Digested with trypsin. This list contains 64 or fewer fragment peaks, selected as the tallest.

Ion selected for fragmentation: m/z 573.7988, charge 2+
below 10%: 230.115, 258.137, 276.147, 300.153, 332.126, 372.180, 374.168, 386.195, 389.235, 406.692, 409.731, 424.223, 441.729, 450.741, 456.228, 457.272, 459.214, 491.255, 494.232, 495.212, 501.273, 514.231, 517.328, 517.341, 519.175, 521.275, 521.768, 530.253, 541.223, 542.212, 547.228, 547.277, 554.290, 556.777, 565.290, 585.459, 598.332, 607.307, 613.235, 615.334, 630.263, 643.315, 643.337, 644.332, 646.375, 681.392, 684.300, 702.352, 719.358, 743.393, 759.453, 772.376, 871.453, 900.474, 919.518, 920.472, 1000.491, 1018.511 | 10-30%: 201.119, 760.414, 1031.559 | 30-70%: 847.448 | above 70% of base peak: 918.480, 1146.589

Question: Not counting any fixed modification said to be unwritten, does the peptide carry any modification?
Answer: The answer is no.

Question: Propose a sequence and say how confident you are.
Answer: DIASNEKIEK
Match probability: 99%

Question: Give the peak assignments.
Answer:
- a_2, 201.119
- b_3, 300.153
- y_3, 389.235
- y_7++, 424.223
- y_8-H2O++, 450.741
- int. SNEK, 459.214
- y_4, 517.328
- precursor-NH3++, 565.290
- b_6-NH3, 613.235
- b_6, 630.263
- y_5, 646.375
- y_6-NH3, 743.393
- y_6, 760.414
- y_7, 847.448
- b_8, 871.453
- y_8-H2O, 900.474
- y_8, 918.480
- b_9, 1000.491
- y_9, 1031.559
- precursor, 1146.589

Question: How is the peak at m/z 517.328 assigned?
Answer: m/z 517.328 corresponds to y_4, i.e. the last 4 residues (KIEK), charge 1+.

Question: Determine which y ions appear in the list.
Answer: y3, y4, y5, y6, y7, y8 and y9.

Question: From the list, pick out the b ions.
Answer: b3, b6, b8 and b9.